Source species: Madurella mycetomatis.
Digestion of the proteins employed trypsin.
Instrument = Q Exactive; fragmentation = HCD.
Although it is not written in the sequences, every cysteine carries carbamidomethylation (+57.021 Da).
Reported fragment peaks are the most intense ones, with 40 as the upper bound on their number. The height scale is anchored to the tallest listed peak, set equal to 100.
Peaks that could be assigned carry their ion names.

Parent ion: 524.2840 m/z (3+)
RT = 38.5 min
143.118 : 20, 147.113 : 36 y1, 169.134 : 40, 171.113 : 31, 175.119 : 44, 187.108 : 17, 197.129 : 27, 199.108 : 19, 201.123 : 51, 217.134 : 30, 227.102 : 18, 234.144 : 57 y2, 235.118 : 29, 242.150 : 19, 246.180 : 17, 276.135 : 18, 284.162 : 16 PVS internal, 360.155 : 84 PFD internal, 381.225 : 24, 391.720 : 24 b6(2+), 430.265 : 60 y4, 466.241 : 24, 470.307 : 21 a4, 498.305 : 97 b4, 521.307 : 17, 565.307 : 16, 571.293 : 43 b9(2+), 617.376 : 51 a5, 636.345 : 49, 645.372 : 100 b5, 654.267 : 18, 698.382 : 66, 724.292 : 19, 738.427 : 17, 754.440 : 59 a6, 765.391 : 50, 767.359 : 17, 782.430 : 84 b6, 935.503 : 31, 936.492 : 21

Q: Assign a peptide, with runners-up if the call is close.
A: RVLEFHPFDPVSK - 0.99

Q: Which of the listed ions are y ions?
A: y1, y2 and y4.

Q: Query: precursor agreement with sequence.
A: Expected m/z 524.2841; deviation -0.1 ppm.

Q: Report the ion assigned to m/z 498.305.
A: The m/z 498.305 peak is b4, meaning the first 4 residues (RVLE), charge 1+.

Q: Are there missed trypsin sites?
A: The enzyme failed to cut after R1, giving a count of 1.